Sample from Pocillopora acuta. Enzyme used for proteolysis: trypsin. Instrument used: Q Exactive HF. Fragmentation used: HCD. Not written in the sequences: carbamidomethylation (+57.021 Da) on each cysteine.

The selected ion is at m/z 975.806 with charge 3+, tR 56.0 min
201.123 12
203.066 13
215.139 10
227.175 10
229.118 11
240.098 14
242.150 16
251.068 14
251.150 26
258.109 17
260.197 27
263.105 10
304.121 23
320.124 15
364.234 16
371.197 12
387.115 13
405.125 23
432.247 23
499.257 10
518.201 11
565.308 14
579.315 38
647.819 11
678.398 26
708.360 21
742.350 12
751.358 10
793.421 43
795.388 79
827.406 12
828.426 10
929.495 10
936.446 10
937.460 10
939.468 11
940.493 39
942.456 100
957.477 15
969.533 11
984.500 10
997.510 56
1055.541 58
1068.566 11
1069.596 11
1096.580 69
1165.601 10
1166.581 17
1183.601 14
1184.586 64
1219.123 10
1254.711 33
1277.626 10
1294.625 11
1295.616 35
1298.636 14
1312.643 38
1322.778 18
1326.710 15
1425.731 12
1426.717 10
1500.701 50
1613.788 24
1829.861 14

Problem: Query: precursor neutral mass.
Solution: 2924.396 Da. Working: subtract the proton mass 1.00728 from the m/z, then multiply by 3.

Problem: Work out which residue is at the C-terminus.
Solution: Lysine, written K.

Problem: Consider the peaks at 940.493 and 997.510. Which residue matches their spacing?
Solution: The peaks are 57.017 apart, matching glycine (G) with residue mass 57.021.

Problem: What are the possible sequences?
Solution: {"LHISNLDFGVSDSDIQELFSEFGDLK": "99%"}

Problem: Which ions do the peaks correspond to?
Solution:
  260.197 y2+
  432.247 y4+
  579.315 y5+
  708.360 y6+
  795.388 y7+
  942.456 y8+
  1055.541 y9+
  1184.586 y10+
  1312.643 y11+
  1425.731 y12+
  1829.861 y16+
  251.150 b2+
  364.234 b3+
  565.308 b5+
  678.398 b6+
  793.421 b7+
  940.493 b8+
  997.510 b9+
  499.257 b9++
  1096.580 b10+
  1183.601 b11+
  1298.636 b12+
  1500.701 b14+
  1613.788 b15+
  1294.625 y11-H2O+
  1295.616 y11-NH3+
  647.819 y11-H2O++
  1165.601 b11-H2O+
  1166.581 b11-NH3+
  201.123 IS internal
  203.066 SD internal
  229.118 LD internal
  240.098 QE-H2O internal
  242.150 IQ internal
  258.109 QE internal
  263.105 DF internal
  320.124 DFG internal
  405.125 SDSD internal

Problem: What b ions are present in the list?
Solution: b2, b3, b5, b6, b7, b8, b9, b10, b11, b12, b14 and b15.